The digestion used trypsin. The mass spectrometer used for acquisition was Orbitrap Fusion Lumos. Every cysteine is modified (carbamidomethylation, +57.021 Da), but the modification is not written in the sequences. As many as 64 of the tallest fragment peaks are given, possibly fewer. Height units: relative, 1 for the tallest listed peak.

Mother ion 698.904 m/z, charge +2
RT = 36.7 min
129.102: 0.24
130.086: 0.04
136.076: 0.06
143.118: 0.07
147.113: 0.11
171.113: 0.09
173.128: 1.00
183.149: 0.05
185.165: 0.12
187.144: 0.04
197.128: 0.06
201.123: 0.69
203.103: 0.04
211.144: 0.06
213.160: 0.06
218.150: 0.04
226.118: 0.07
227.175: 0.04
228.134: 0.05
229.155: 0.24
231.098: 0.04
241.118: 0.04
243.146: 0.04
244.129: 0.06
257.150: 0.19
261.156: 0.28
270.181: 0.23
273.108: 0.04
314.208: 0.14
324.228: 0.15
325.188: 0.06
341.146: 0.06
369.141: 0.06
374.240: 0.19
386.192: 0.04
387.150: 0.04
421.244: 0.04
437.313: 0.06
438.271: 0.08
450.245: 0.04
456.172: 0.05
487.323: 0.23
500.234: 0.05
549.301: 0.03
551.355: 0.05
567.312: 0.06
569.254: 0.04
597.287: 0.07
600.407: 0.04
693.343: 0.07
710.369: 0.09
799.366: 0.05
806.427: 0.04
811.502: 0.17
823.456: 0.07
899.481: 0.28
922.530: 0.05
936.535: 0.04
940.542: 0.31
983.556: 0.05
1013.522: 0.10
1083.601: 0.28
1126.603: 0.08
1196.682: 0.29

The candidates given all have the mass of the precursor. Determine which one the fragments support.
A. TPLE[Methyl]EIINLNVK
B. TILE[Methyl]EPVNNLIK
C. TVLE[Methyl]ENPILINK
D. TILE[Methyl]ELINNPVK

Answer: C

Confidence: 0.90
Matched peaks: 173.13 [a2], 201.12 [b2], 940.54 [y8], 1196.68 [y10], 1083.60 [y9], 261.16 [y2], 129.10 [y1-H2O], 229.16 [internal LE[Methyl]-CO], 487.32 [y4], 257.15 [internal LE[Methyl]], 374.24 [y3], 811.50 [y7], 324.23 [internal PIL], 314.21 [b3], 185.17 [internal VL-CO], 147.11 [y1], 438.27 [internal NPIL], 211.14 [internal PI], 437.31 [internal PILI], 325.19 [internal NPI], 369.14 [internal E[Methyl]EN-H2O], 244.13 [y2-NH3], 213.16 [internal VL], 341.15 [internal ENP], 551.36 [internal PILIN], 500.23 [internal LE[Methyl]EN], 228.13 [internal IN], 183.15 [internal PI-CO], 922.53 [y8-H2O], 387.15 [internal E[Methyl]EN], 600.41 [y5], 386.19 [internal LE[Methyl]E], 227.18 [internal IL], 243.15 [y2-H2O], 130.09 [y1-NH3], 273.11 [internal E[Methyl]E]